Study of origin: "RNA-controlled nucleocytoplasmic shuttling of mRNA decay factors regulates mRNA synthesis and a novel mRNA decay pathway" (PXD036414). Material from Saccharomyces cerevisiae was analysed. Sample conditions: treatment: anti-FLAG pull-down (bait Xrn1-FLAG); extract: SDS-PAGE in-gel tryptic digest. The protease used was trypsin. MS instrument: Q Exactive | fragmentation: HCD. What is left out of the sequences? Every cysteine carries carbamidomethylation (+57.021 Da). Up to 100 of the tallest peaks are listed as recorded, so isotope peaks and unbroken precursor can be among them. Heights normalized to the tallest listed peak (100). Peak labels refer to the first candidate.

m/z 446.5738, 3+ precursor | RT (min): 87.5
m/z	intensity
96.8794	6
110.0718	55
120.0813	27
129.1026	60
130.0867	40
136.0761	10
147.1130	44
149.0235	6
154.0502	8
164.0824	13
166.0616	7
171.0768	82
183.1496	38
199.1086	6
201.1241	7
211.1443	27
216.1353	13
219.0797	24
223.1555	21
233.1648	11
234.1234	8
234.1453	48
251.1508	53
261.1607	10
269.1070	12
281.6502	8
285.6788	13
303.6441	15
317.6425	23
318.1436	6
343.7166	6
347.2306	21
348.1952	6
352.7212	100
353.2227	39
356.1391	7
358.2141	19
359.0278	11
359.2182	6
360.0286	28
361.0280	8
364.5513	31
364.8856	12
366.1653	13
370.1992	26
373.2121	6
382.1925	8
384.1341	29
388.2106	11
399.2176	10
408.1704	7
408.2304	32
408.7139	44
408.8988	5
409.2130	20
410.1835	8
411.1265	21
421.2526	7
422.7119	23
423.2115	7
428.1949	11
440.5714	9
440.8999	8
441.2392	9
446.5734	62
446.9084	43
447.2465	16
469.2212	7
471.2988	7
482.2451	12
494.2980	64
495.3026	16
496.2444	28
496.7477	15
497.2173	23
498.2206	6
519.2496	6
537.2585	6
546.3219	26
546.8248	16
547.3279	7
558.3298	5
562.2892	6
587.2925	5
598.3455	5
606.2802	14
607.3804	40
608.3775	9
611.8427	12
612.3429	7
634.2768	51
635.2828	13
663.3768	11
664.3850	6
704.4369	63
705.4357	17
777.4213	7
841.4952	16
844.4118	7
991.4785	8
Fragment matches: 147.1130: y1 +K; 234.1453: y2 +S; 347.2306: y3 +L; 494.2980: y4 +F; 607.3804: y5 +L; 704.4369: y6 +P; 352.7212: y6(2+); 841.4952: y7 +H; 421.2526: y7(2+); 546.3219: y9(2+) +HL; 364.5513: y9(3+); 611.8427: y10(2+) +M; 408.2304: y10(3+); 384.1341: b3 +N[Deamidated]MH; 497.2173: b4 +L; 634.2768: b5 +H; 317.6425: b5(2+); 366.1653: b6(2+) +P; 844.4118: b7 +L; 422.7119: b7(2+); 991.4785: b8 +F; 496.2444: b8(2+); 129.1026: y1-18; 130.0867: y1-17; 216.1353: y2-18; 343.7166: y6-18(2+); 587.2925: b10-18(2+); 219.0797: a2; 356.1391: a3; 469.2212: a4; 606.2802: a5; 440.5714: precursor-18(3+); 440.8999: precursor-17(3+); 446.5734: precursor(3+); 183.1496: internal PL-28; 201.1241: internal LS; 211.1443: internal PL; 223.1555: internal HL-28; 233.1648: internal LF-28; 251.1508: internal HL; 261.1607: internal LF; 269.1070: internal MH; 348.1952: internal FLS; 358.2141: internal PLF; 382.1925: internal MHL; 388.2106: internal HLH; 471.2988: internal PLFL; 519.2496: internal MHLH; 558.3298: internal PLFLS; 110.0718: imm(H); 120.0813: imm(F); 318.1436: b5(2+) isotope; 353.2227: y6(2+) isotope; 359.2182: internal PLF isotope; 364.8856: y9(3+) isotope; 423.2115: b7(2+) isotope; 446.9084: precursor(3+) isotope; 447.2465: precursor(3+) 2nd isotope; 495.3026: y4 isotope; 496.7477: b8(2+) isotope; 498.2206: b4 isotope; 546.8248: y9(2+) isotope; 547.3279: y9(2+) 2nd isotope; 612.3429: y10(2+) isotope; 635.2828: b5 isotope; 705.4357: y6 isotope
Best candidate: N[Deamidated]MHLHPLFLSK
Confidence: 0.99
Modifications: deamidation on N1; Formula: C62H96N16O15S; Intensity explained: 77%; Source protein: 5'-3' exoribonuclease 1 (XRN1, P22147); Organism: Saccharomyces cerevisiae; Order not fixed by the main ion series: none